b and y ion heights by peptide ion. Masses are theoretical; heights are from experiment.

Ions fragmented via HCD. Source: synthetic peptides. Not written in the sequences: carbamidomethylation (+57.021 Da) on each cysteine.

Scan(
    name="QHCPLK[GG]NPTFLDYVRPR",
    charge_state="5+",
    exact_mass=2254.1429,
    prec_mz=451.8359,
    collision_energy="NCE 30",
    masses=[175.12, 266.12, 272.17, 345.71, 403.22, 421.90, 426.16, 439.72, 459.76, 496.74, 523.21, 533.30, 583.82, 632.35, 636.29, 689.37, 690.40, 805.43, 918.52],
    heights=[4, 5, 10, 28, 18, 5, 12, 2, 35, 2, 1, 100, 15, 16, 8, 4, 4, 5, 1],
    assignment=["y1", "b2", "y2", "y5^2", "y6^2", "y10^3", "b3", "b6^2", "y7^2", "b7^2", "b4", "y8^2", "y9^2", "y10^2", "b5", "y11^2", "y5", "y6", "y7"]
)

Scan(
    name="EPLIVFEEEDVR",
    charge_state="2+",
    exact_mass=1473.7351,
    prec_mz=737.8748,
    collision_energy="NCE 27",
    masses=[274.19, 340.19, 453.27, 518.26, 552.34, 647.30, 673.35, 776.34, 923.41, 957.49, 1022.48, 1086.54, 1135.56, 1248.65],
    heights=[21, 22, 12, 5, 8, 10, 5, 21, 100, 9, 82, 4, 17, 6],
    assignment=["y2", "b3", "b4", "y4", "b5", "y5", "y11^2", "y6", "y7", "b8", "y8", "b9", "y9", "y10"]
)

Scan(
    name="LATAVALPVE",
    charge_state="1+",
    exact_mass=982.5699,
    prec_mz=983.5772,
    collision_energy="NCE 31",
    masses=[185.13, 286.18, 344.18, 357.21, 456.28, 457.27, 527.32, 640.40],
    heights=[12, 14, 91, 27, 54, 36, 100, 24],
    assignment=["b2", "b3", "y3", "b4", "b5", "y4", "b6", "b7"]
)

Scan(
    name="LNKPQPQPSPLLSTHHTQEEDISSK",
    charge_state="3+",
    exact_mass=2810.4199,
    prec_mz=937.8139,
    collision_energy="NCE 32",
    masses=[147.11, 228.13, 234.14, 321.18, 356.23, 434.26, 453.28, 549.29, 581.34, 587.27, 655.80, 678.33, 749.84, 806.45, 807.37, 911.45, 935.43, 954.97, 1003.03, 1003.49, 1036.48, 1067.56, 1116.05, 1173.54, 1189.59, 1228.61, 1310.60, 1498.68, 1821.90],
    heights=[11, 15, 19, 33, 12, 26, 7, 11, 20, 7, 13, 8, 8, 8, 10, 20, 5, 6, 5, 70, 19, 5, 100, 24, 18, 51, 8, 11, 6],
    assignment=["y1", "b2", "y2", "y3", "b3", "y4", "b4", "y5", "b5", "y10^2", "y11^2", "y6", "y13^2", "b7", "y7", "y16^2", "y8", "y17^2", "b18^2", "y18^2", "y9", "b19^2", "y20^2", "y10", "b21^2", "y22^2", "y11", "y13", "y16"]
)

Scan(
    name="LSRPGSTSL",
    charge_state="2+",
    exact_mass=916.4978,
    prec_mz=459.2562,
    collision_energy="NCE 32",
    masses=[132.10, 201.12, 219.13, 299.67, 350.19, 357.22, 393.71, 511.30, 561.29, 598.33, 699.38, 717.39, 786.41, 804.42],
    heights=[100, 26, 94, 4, 5, 54, 11, 15, 17, 34, 82, 22, 89, 68],
    assignment=["y1", "b2", "y2", "b6^2", "b7^2", "b3", "b8^2", "b5", "y6", "b6", "b7", "y7", "b8", "y8"]
)

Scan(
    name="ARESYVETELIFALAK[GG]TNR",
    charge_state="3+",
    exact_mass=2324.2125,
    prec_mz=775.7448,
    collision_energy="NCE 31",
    masses=[175.12, 289.16, 390.21, 408.74, 418.20, 468.72, 517.79, 533.25, 589.79, 632.35, 646.33, 703.38, 706.35, 719.86, 755.38, 816.47, 835.39, 887.51, 936.44, 1034.57, 1065.48, 1147.66, 1178.57, 1291.65],
    heights=[15, 10, 18, 15, 5, 8, 7, 20, 29, 41, 28, 64, 19, 7, 12, 77, 17, 73, 9, 100, 66, 20, 64, 25],
    assignment=["y1", "y2", "y3", "y6^2", "b7^2", "b8^2", "y8^2", "b9^2", "b10^2", "y4", "b11^2", "y5", "b6", "b12^2", "b13^2", "y6", "b7", "y7", "b8", "y8", "b9", "y9", "b10", "b11"]
)

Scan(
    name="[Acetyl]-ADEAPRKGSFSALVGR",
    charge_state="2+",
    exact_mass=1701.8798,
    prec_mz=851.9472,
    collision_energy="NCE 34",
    masses=[175.12, 229.08, 232.14, 331.21, 358.12, 429.16, 444.29, 511.29, 515.33, 602.36, 630.30, 637.87, 673.39, 682.32, 686.85, 736.38, 737.91, 749.43, 795.42, 810.41, 836.46, 893.48, 954.46, 1021.58, 1259.60, 1372.69, 1528.78],
    heights=[20, 8, 7, 4, 20, 5, 3, 3, 2, 4, 1, 15, 47, 4, 2, 2, 100, 2, 2, 3, 4, 18, 2, 13, 2, 4, 3],
    assignment=["y1", "b2", "y2", "y3", "b3", "b4", "y4", "y10^2", "y5", "y6", "b12^2", "y12^2", "y13^2", "b6", "b13^2", "b14^2", "y14^2", "y7", "y15^2", "b7", "y8", "y9", "b9", "y10", "b12", "b13", "b15"]
)

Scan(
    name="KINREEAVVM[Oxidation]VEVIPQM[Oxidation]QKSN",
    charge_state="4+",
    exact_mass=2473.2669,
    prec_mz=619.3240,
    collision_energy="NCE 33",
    masses=[133.06, 220.09, 242.19, 348.19, 396.21, 421.23, 424.70, 429.24, 470.76, 472.25, 476.25, 481.24, 520.30, 530.78, 593.82, 623.28, 641.37, 643.35, 707.87, 751.34, 757.41, 770.42, 813.95, 841.45, 848.39, 940.52, 961.48, 1039.59, 1186.62],
    heights=[21, 6, 1, 7, 27, 3, 97, 2, 18, 4, 6, 5, 45, 1, 100, 12, 2, 50, 75, 4, 19, 3, 2, 4, 52, 9, 3, 8, 2],
    assignment=["y1", "y2", "b2", "y3", "b10^3", "b7^2", "y7^2", "b11^3", "b8^2", "b12^3", "y4", "y8^2", "b9^2", "y9^2", "b10^2", "y5", "b5", "b11^2", "b12^2", "y6", "b13^2", "b6", "b14^2", "b7", "y7", "b8", "y8", "b9", "b10"]
)